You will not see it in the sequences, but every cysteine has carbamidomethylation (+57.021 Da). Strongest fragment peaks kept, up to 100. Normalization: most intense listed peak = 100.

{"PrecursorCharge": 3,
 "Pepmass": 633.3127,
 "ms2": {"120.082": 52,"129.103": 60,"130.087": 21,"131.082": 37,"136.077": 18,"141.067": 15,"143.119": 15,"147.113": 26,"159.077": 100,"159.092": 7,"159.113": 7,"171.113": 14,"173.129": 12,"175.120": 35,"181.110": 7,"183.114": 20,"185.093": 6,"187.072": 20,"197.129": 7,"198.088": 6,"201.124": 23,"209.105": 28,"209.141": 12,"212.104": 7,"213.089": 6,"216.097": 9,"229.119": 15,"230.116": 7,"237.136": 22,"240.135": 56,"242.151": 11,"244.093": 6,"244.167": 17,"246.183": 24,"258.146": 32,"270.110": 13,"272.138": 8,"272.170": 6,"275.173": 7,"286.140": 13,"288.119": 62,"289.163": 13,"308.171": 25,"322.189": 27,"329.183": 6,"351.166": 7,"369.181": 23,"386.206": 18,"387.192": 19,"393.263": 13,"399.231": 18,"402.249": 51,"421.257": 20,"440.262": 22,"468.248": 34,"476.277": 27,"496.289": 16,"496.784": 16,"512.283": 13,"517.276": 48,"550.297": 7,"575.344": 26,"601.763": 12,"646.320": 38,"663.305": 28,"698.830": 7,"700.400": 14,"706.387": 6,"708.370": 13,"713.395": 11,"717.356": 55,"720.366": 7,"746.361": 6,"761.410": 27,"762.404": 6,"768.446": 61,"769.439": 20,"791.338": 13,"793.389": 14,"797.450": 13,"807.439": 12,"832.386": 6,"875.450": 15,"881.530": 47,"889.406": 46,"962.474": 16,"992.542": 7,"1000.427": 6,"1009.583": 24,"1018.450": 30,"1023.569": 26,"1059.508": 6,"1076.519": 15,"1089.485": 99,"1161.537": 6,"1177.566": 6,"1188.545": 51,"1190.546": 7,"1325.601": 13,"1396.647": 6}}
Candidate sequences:
1. GTVASGFTTNSNGEVTEVK	99%
Explained intensity: 29%
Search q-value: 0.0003
Observed mass: 1896.916 Da
Residues the ladder does not order: G1-T2, S5-T8, G13-E14, T16-E17
Peak annotations: 147.113: y1 | 246.183: y2 | 476.277: y4 | 575.344: y5 | 761.410: y7 | 875.450: y8 | 962.474: y9 | 1076.519: y10 | 1177.566: y11 | 159.077: b2 | 258.146: b3 | 329.183: b4 | 129.103: y1-H2O | 130.087: y1-NH3 | 1059.508: y10-NH3 | 141.067: b2-H2O | 240.135: b3-H2O | 131.082: a2 | 198.088: internal-ASG-H2O | 216.097: internal-ASG | 286.140: internal-GEV | 387.192: internal-GEVT | 120.082: imm F

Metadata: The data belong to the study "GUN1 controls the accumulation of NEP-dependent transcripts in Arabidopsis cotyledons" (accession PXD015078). The sample was taken from Arabidopsis thaliana. Enzyme used for proteolysis: trypsin. Tandem mass spectra were obtained on Q Exactive.